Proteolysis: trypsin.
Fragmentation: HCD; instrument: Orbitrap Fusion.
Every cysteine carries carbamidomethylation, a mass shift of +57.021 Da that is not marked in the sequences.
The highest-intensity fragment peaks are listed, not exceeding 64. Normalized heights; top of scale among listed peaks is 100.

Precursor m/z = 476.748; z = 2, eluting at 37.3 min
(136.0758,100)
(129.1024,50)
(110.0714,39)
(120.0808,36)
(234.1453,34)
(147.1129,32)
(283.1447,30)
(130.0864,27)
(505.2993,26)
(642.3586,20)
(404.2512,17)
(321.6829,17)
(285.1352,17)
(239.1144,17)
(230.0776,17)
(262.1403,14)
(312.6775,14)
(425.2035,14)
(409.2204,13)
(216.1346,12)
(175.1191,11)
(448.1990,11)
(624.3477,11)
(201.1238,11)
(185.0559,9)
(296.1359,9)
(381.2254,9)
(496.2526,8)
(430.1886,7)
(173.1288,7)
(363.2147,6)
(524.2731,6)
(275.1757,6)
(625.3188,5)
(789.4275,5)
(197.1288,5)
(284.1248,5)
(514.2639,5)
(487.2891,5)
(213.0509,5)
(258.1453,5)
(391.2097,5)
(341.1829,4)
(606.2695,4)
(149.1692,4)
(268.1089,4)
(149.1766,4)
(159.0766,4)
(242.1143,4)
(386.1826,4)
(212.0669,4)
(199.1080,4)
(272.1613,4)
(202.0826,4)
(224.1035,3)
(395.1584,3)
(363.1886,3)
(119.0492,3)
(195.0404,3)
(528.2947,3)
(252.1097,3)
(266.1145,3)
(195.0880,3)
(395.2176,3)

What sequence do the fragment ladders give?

Precursor m/z = 476.748, charge = 2+, neutral mass = 951.481 Da.

y-ion ladder, read starting at the C-terminus, from H2O plus a proton (19.018):
y1 147.1129: +128.0951 = K
y2 234.1453: +87.0324 = S
y4 404.2512: +170.1059 = maybe A + V, or G + L/I; order not shown
y5 505.2993: +101.0481 = T
y6 642.3586: +137.0593 = H
y7 789.4275: +147.0689 = F
Remaining mass between the last y ion and MH+: 163.06 = Y

The b series goes from the N-terminus, and its starting value is a proton (1.007):
b(n) 448.1990: +447.1917 = an open gap
b(n) 606.2695: +158.0705 = maybe A + S, or G + T; order not shown
Taking water and the last b ion from MH+ leaves 328.21 = an open gap

Across the two ladders, b 606.2695 to the complement of y 404.2512: 57.02 = G
Across the two ladders, b 606.2695 to the complement of y 234.1453: 113.08 = L/I

So the match is YFHTGISK, and its mass works out to 951.481 Da. The masses do not tell L from I, so that choice is not read from the ladders.

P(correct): 0.99
Fragment assignments: y1 = 147.1129; y2 = 234.1453; y4 = 404.2512; y5 = 505.2993; y6 = 642.3586; y6++ = 321.6829; y7 = 789.4275; y7++ = 395.2176; b3 = 448.1990; b5 = 606.2695; y1-H2O = 129.1024; y1-NH3 = 130.0864; y2-H2O = 216.1346; y5-H2O = 487.2891; y6-H2O = 624.3477; y6-H2O++ = 312.6775; b3-H2O = 430.1886; a2 = 283.1447; int. TG = 159.0766; int. IS-CO = 173.1288; int. IS = 201.1238; int. HT = 239.1144; int. GIS = 258.1453; int. TGI = 272.1613; int. FH = 285.1352; int. HTG = 296.1359; int. FHT = 386.1826; int. HTGI = 409.2204; H immonium = 110.0714; F immonium = 120.0808; Y immonium = 136.0758